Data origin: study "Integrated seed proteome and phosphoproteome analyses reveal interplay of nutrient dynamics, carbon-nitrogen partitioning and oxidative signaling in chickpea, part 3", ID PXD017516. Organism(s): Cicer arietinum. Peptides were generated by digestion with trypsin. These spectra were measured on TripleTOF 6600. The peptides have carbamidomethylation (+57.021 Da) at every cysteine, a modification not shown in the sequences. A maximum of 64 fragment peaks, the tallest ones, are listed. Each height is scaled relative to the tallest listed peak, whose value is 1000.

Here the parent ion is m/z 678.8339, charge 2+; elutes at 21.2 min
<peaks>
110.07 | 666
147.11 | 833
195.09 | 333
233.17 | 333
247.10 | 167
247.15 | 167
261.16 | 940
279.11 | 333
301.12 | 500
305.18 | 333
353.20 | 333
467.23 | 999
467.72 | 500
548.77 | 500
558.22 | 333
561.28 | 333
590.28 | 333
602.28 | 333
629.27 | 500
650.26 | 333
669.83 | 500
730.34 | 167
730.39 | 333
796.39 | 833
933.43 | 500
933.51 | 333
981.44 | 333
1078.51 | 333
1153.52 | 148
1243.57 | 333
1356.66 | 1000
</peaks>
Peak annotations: y1 = 147.11; b2 = 261.16; y3 = 305.18; y9^2+ = 467.23; y10^2+ = 548.77; b4 = 561.28; parent-H2O^2+ = 669.83; y8 = 796.39; y9 = 933.43; b8 = 981.44; y10-H2O = 1078.51; b10 = 1153.52; y11 = 1243.57
Top hit: IFYHGYEAATGK [99%]
Elemental formula: C64H89N15O18 | Precursor mass error: +1.7 ppm | Explained intensity: 50% | Bond coverage: 8 of 11 | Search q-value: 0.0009 | Taxon: Cicer arietinum | Observed mass: 1355.653 Da | Residues the ladder does not order: G5-A8